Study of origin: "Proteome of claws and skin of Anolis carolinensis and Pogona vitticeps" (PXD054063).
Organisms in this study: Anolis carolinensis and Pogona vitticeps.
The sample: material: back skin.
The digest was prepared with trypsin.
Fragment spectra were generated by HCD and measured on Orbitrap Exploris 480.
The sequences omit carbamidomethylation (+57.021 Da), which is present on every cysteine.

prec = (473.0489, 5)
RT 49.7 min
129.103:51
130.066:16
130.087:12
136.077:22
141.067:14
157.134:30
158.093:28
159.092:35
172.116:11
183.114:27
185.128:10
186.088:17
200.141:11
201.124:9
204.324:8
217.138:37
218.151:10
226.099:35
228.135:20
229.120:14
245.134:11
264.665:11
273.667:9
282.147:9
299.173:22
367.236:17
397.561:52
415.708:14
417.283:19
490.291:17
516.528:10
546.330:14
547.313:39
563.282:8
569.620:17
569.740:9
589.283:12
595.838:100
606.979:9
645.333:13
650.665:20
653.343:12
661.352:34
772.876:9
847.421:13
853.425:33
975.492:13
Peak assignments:
218.151,y2
417.283,y4
546.330,y5
273.667,y5++
661.352,y6
975.492,y9
853.425,y15++
606.979,y16+++
650.665,y17+++
228.135,b2
299.173,b3
129.103,y1-H2O
130.087,y1-NH3
201.124,y2-NH3
264.665,y5-H2O++
415.708,y7-NH3++
282.147,b3-NH3
200.141,a2
136.077,imm. Y
159.092,imm. W
What it could be:
1. LNALMISNKHYTGAWDEAKAK (firm, 99%)
Elemental formula: C105H165N29O31S; Calculated mass: 2360.1947 Da; Precursor mass error: +5.7 ppm; Explained intensity: 39%